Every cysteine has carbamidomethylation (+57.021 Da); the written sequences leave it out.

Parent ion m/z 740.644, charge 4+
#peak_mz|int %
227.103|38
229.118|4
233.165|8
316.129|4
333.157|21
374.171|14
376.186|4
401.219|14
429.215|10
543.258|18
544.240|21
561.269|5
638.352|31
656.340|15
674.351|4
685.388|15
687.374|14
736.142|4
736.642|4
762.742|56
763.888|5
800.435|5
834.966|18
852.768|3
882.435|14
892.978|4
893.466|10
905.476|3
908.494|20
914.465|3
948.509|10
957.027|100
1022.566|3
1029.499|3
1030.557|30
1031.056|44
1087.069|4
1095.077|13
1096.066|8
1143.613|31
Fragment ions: 227.103 [int. PE] | 229.118 [int. ID] | 316.129 [b3-NH3] | 333.157 [b3] | 374.171 [int. PEF] | 376.186 [int. FID] | 429.215 [b4-NH3] | 543.258 [b5-H2O] | 544.240 [b5-NH3] | 561.269 [b5] | 638.352 [y16+++] | 656.340 [b6-H2O] | 674.351 [b6] | 685.388 [y11++] | 687.374 [y17+++] | 736.142 [precursor-H2O++++] | 762.742 [y19+++] | 800.435 [y20+++] | 834.966 [y14++] | 882.435 [b8-H2O] | 908.494 [y15++] | 948.509 [y16-NH3++] | 957.027 [y16++] | 1029.499 [b9-H2O] | 1030.557 [y17++] | 1031.056 [y17++ isotope] | 1095.077 [y18++] | 1143.613 [y19++]
Proposed peptide: QGFIDLPEFPFGLEPRVATRWDIQK 0.90
Mods: none; Calculated monoisotopic mass: 2958.5392 Da; Matched intensity: 89%; Backbone bonds with an ion: 9 of 24; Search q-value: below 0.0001; Source protein: Betaine--homocysteine S-methyltransferase 1 (Bhmt, O35490); Taxon: Mus musculus; Neutral mass: 2958.547 Da; Residues the ladder does not order: Q1-F3, I4-D5, G12-E14, P15-K25

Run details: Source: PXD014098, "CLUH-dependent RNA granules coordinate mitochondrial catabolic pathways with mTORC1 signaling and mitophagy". Sample: Mus musculus. Sample conditions: material: primary hepatocytes; genotype: liver-specific Cluh knockout. Proteolysis: trypsin. Instrument and fragmentation method: Q Exactive, HCD.